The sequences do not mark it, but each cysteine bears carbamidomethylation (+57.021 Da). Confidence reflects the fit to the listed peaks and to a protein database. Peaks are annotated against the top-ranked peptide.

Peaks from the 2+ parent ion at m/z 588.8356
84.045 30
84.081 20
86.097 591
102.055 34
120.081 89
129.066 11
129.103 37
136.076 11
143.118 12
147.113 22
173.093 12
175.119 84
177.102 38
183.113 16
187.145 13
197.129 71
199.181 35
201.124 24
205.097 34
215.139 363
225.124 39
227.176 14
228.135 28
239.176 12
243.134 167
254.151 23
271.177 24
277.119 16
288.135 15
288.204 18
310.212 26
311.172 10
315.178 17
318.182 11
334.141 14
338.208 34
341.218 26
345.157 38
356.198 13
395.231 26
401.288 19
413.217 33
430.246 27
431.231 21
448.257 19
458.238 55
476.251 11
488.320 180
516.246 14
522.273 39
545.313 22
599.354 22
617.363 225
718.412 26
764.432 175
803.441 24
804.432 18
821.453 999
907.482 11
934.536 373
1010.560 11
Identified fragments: 175.119: y1 | 288.204: y2 | 401.288: y3 | 488.320: y4 | 617.363: y5 | 764.432: y6 | 821.453: y7 | 934.536: y8 | 243.134: b2 | 271.177: y2-NH3 | 599.354: y5-H2O | 803.441: y7-H2O | 804.432: y7-NH3 | 225.124: b2-H2O | 338.208: b3-H2O | 395.231: b4-H2O | 102.055: a1 | 215.139: a2 | 177.102: int(GF-CO) | 183.113: int(SL-H2O) | 199.181: int(LI-CO) | 201.124: int(SL) | 205.097: int(GF) | 227.176: int(LI) | 277.119: int(FE) | 318.182: int(IGF) | 334.141: int(GFE) | 84.045: E-H2O immonium | 86.097: L/I immonium | 120.081: F immonium
Peptide call: ELIGFESLLR (99%)
Modified residues: none; Formula: C54H89N13O16; Calculated monoisotopic mass: 1175.6550 Da; Share of listed intensity explained: 84%; Cleavages seen: 8 of 9; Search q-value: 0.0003; Protein match: Probable dual-specificity RNA methyltransferase RlmN (rlmN, A0A0B7GXB7)

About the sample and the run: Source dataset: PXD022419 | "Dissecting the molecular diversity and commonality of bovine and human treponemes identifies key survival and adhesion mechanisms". Sample details: organism: Treponema phagedenis; material: cell pellet. The protease here was trypsin. The measurements were made on Q Exactive.